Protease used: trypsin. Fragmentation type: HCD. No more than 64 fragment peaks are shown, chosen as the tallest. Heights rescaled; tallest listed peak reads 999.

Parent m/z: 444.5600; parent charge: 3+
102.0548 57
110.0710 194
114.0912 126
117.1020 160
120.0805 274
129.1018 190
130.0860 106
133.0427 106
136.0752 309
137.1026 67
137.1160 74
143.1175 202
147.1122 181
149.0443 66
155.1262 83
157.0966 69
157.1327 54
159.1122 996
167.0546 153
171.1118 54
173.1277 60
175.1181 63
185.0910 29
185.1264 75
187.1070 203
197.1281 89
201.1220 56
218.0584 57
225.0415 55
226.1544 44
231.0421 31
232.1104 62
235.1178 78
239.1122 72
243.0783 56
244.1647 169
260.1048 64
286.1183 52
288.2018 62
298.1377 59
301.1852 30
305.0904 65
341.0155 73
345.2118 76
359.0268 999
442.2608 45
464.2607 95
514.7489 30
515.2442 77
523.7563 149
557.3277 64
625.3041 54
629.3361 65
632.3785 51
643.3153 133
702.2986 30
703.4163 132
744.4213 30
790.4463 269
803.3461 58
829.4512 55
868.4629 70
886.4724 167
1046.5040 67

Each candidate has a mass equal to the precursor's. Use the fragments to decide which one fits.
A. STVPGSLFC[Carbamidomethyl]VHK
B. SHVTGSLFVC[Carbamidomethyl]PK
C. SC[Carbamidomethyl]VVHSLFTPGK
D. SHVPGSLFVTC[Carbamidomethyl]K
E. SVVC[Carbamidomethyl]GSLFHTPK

Which one? E, SVVC[Carbamidomethyl]GSLFHTPK.

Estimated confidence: very likely
Peak labels:
147.11: y1+
244.16: y2+
345.21: y3+
629.34: y5+
829.45: y7+
886.47: y8+
1046.50: y9+
523.76: y9++
187.11: b2+
129.10: y1-H2O+
130.09: y1-NH3+
226.15: y2-H2O+
464.26: y4-H2O+
868.46: y8-H2O+
514.75: y9-H2O++
515.24: y9-NH3++
159.11: a2+
305.09: internal C[Carbamidomethyl]GS
110.07: immonium H
120.08: immonium F
133.04: immonium C(cam)